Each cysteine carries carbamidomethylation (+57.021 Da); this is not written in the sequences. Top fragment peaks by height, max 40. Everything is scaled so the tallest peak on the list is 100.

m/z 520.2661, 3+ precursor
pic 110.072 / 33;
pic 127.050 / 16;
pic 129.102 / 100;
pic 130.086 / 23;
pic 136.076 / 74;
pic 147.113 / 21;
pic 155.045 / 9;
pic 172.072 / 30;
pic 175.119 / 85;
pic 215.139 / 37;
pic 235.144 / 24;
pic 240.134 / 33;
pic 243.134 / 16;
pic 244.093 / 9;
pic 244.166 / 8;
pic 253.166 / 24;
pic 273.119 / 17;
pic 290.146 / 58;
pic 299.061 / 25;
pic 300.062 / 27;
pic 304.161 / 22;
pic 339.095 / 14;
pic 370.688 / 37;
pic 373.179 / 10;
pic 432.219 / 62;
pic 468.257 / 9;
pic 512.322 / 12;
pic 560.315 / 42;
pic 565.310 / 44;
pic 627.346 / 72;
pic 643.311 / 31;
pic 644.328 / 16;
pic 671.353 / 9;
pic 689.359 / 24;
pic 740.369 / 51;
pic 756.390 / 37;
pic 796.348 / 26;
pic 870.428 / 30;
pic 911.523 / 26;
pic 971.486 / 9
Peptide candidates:
- LRLEDENEKQER (99%)
Elemental formula: C63H107N21O25; Calculated monoisotopic mass: 1557.7747 Da; Precursor error: +1.1 ppm; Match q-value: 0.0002; Protein's organism: Mus musculus; Measured neutral mass: 1557.776 Da
Peak labels:
pic 110.072 / 33 <?>;
pic 127.050 / 16 <?>;
pic 129.102 / 100 <?>;
pic 130.086 / 23 <?>;
pic 136.076 / 74 <?>;
pic 147.113 / 21 <?>;
pic 155.045 / 9 <?>;
pic 172.072 / 30 <?>;
pic 175.119 / 85 <y1>;
pic 215.139 / 37 <?>;
pic 235.144 / 24 <?>;
pic 240.134 / 33 <?>;
pic 243.134 / 16 <?>;
pic 244.093 / 9 <?>;
pic 244.166 / 8 <?>;
pic 253.166 / 24 <b2-NH3>;
pic 273.119 / 17 <?>;
pic 290.146 / 58 <?>;
pic 299.061 / 25 <?>;
pic 300.062 / 27 <?>;
pic 304.161 / 22 <y2>;
pic 339.095 / 14 <?>;
pic 370.688 / 37 <?>;
pic 373.179 / 10 <?>;
pic 432.219 / 62 <y3>;
pic 468.257 / 9 <?>;
pic 512.322 / 12 <b4>;
pic 560.315 / 42 <y4>;
pic 565.310 / 44 <?>;
pic 627.346 / 72 <b5>;
pic 643.311 / 31 <?>;
pic 644.328 / 16 <?>;
pic 671.353 / 9 <y5-H2O>;
pic 689.359 / 24 <y5>;
pic 740.369 / 51 <?>;
pic 756.390 / 37 <b6>;
pic 796.348 / 26 <?>;
pic 870.428 / 30 <b7>;
pic 911.523 / 26 <?>;
pic 971.486 / 9 <?>

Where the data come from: The sample under study is from Mus musculus. Experimental condition: material: whole brain lysate immunoprecipitate; treatment: anti-Gαo IP, GTPγS; dose: 100 µM nucleotide; extract: gel plug in-gel tryptic digest. The enzyme used for digestion was trypsin. The mass spectrometer used was Q Exactive Plus, with HCD as the fragmentation method.